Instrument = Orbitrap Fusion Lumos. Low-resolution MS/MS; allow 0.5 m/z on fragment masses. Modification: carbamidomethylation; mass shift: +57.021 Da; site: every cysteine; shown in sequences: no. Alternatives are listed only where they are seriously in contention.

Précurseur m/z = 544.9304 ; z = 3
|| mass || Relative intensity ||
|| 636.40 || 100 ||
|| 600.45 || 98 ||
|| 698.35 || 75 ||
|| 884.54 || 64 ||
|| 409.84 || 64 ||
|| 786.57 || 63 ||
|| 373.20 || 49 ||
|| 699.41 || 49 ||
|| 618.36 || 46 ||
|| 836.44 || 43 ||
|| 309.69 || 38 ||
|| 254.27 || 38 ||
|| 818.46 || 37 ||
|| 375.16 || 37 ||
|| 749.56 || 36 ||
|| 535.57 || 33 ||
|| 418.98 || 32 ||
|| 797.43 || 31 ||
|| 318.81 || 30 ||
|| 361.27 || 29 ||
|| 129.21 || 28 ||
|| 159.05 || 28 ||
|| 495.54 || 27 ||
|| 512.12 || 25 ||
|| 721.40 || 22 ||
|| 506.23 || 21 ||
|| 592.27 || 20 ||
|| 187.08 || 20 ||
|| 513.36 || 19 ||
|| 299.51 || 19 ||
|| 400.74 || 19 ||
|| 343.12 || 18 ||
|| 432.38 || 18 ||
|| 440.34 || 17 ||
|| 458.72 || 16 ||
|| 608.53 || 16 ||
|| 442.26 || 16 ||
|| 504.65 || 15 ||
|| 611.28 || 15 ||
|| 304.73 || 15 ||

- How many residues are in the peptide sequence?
  15 residues.

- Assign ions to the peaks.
  a1 or y1-H2O = 129.21, b2 = 254.27, b6^2 = 318.81, y3 = 373.20, b7^2 = 375.16, b8^2 = 418.98, y4-H3PO4 = 442.26, b10^2 = 512.12, y6-H3PO4 = 600.45, y5 = 611.28, b6-H2O = 618.36, b6 = 636.40, y6 = 698.35, b7 = 749.56, y7 = 797.43, b8 = 836.44, y8 = 884.54

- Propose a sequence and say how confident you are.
  RPHGSTLSVSAS(ph)PEK - 0.98

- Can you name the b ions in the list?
  b2, b6, b7, b8 and b10.

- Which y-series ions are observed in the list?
  y3, y5, y6, y7 and y8.